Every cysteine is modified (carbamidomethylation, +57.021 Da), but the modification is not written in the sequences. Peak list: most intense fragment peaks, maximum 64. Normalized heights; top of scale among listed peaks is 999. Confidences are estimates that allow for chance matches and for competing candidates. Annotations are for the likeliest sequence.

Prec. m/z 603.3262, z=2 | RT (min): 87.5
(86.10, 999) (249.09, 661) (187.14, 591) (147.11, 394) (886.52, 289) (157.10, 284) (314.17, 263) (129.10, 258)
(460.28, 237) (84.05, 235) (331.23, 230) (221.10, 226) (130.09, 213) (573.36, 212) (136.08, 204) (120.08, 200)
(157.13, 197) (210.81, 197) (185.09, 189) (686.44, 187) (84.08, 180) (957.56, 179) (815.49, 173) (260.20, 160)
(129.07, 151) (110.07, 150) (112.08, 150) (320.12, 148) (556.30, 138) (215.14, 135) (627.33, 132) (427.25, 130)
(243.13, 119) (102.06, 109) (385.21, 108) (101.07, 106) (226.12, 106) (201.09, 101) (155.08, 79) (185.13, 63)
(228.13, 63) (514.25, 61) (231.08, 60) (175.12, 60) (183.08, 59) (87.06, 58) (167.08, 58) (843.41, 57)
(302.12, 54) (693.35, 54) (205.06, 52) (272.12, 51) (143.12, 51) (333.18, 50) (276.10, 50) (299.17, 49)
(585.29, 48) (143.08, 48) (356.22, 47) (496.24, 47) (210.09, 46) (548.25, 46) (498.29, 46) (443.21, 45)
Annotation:
- 147.11: y1
- 260.20: y2
- 331.23: y3
- 460.28: y4
- 573.36: y5
- 686.44: y6
- 815.49: y7
- 886.52: y8
- 957.56: y9
- 249.09: b2
- 320.12: b3
- 129.10: y1-H2O
- 130.09: y1-NH3
- 185.09: b2-CH4SO
- 231.08: b2-H2O
- 302.12: b3-H2O
- 221.10: a2
- 143.08: internal AA
- 157.13: internal AI-CO
- 183.08: internal AE-H2O
- 185.13: internal AI
- 201.09: internal AE
- 215.14: internal EI-CO
- 243.13: internal EI
- 272.12: internal AAE
- 314.17: internal AEI
- 356.22: internal EII
- 385.21: internal AAEI
- 427.25: internal AEII
- 84.05: Imm-E-H2O
- 84.08: Imm-K-NH3
- 86.10: Imm-L/I
- 102.06: Imm-E
Proposed sequence: M[+15.9949]TAAEIIEAIK
Est. probability: 99%
Modified residues: oxidation on M1 | Molecular formula: C52H92N12O18S | Theoretical neutral mass: 1204.6373 Da | Mass error: +0.4 ppm | Explained intensity: 66% | Backbone bonds with an ion: 9 of 10 | Observed mass: 1204.638 Da

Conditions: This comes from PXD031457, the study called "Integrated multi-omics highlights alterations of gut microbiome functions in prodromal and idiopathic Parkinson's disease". Multi-omics study (metagenomics, metatranscriptomics, metabolomics and metaproteomics) of fecal microbiomes from people with Parkinson's disease, people with idiopathic REM sleep behaviour disorder (a prodrome of Parkinson's disease) and healthy controls. These runs are label-free metaproteomics of stool samples, aimed at functional differences of the gut microbiome between the groups. Sample conditions: organism: human gut metagenome; material: feces. Proteins were proteolysed with trypsin. Measured on Q Exactive HF.